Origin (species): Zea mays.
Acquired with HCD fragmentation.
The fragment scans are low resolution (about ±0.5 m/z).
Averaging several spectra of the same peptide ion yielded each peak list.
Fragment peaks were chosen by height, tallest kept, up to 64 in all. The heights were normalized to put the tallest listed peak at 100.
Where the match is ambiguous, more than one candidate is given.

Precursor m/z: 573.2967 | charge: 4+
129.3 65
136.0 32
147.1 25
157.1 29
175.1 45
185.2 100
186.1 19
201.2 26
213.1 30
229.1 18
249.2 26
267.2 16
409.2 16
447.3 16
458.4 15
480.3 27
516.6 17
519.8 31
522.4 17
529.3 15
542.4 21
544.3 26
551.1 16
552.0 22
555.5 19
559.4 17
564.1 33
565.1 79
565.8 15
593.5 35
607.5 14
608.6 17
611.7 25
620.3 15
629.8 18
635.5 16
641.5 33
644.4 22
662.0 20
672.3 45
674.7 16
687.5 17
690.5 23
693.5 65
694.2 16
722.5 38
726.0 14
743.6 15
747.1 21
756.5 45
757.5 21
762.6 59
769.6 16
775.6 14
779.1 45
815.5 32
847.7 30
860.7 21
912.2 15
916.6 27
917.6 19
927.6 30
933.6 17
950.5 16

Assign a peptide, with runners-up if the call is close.
LVGVVEHLGTM[Oxidation]TSGHYIAYAR
Confidence: very high

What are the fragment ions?
136.0 → Imm-Y
157.1 → y1-H2O
175.1 → y1
185.2 → a2
213.1 → b2
229.1 → y2-NH3
409.2 → y3
447.3 → y7 2+
480.3 → y4
593.5 → y5
608.6 → y16 3+
641.5 → y17 3+
662.0 → b13-H2O 2+
690.5 → b14-H2O 2+
694.2 → y12 2+
722.5 → y13 2+
756.5 → y6
757.5 → y6 iso1
779.1 → y14 2+
847.7 → y15 2+
912.2 → y16 2+
950.5 → y8

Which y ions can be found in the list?
y1, y3, y4, y5, y6, y7, y8, y12, y13, y14, y15, y16 and y17.

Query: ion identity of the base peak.
The annotation at m/z 185.2 is a2, which stands for the first 2 residues (LV), charge 1+, minus CO.

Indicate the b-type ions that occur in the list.
b2.